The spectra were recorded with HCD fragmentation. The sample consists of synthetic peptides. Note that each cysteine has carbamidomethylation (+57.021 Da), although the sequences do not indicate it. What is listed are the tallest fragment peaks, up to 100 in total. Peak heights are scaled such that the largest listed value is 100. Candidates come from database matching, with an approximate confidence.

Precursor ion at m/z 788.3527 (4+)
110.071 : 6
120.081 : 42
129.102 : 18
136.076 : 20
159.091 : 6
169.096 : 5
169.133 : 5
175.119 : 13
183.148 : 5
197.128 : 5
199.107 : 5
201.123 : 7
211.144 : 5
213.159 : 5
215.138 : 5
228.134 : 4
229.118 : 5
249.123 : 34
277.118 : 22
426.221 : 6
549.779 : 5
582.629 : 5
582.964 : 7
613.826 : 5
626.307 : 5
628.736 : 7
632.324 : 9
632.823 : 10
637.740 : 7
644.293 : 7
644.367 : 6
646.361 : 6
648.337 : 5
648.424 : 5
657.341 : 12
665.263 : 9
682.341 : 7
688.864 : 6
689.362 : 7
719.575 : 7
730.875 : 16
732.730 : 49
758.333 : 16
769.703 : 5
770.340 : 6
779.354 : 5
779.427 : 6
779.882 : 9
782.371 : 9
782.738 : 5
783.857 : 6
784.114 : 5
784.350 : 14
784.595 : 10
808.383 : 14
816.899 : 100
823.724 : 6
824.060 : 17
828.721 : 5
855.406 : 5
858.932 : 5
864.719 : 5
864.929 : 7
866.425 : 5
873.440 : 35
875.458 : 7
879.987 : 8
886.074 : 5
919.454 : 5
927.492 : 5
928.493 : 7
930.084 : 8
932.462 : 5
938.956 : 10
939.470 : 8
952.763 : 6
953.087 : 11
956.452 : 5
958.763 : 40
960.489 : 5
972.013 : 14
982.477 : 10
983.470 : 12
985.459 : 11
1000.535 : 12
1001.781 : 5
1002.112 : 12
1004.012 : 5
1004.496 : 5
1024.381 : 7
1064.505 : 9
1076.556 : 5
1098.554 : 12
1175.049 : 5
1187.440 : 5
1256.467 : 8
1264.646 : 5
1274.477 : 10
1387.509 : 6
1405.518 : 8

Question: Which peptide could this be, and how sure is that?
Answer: FESMGDHGYYSMLGDFSKLNINSMHNR
Chance of being right: 0.99

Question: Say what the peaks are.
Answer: 816.899 [y14++]; 120.081 [Imm-F]; 958.763 [y25+++]; 873.440 [y15++]; 249.123 [a2]; 277.118 [b2]; 136.076 [Imm-Y]; 758.333 [y6]; 730.875 [y12++]; 808.383 [y14-NH3++]; 175.119 [y1]; 1098.554 [y9]; 1002.112 [y26+++ 13C]; 657.341 [y11++]; 985.459 [y8]; 938.956 [y16++]; 982.477 [y17++]; 1274.477 [b11]; 779.882 [y13-NH3++]; 1405.518 [b12]; 1256.467 [b11-H2O]; 582.964 [y15+++ 13C]; 644.293 [y5]; 628.736 [b11-H2O++]; 1024.381 [b9]; 864.929 [y15-NH3++]; 637.740 [b11++]; 783.857 [precursor-H2O++++]; 110.071 [Imm-H]; 426.221 [y3]; 1387.509 [b12-H2O]; 613.826 [y10++]; 1001.781 [y26+++]; 626.307 [y16+++]; 582.629 [y15+++]; 886.074 [y23+++]; 784.114 [precursor-H2O++++ 13C]; 648.337 [y11-H2O++]; 549.779 [y9++]; 1187.440 [b10]; 828.721 [y21+++]; 228.134 [int(LN)]

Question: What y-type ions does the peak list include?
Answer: y1, y3, y5, y6, y8, y9, y10, y11, y12, y14, y15, y16, y17, y21, y23, y25 and y26.

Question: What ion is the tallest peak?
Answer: What appears at m/z 816.899 is y14++, namely the last 14 residues (GDFSKLNINSMHNR), charge 2+.

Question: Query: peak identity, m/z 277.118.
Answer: That peak, m/z 277.118, is b2: the first 2 residues (FE), charge 1+.

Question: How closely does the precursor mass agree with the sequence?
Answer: Using the theoretical m/z of 788.3521, one obtains an error of +0.7 ppm.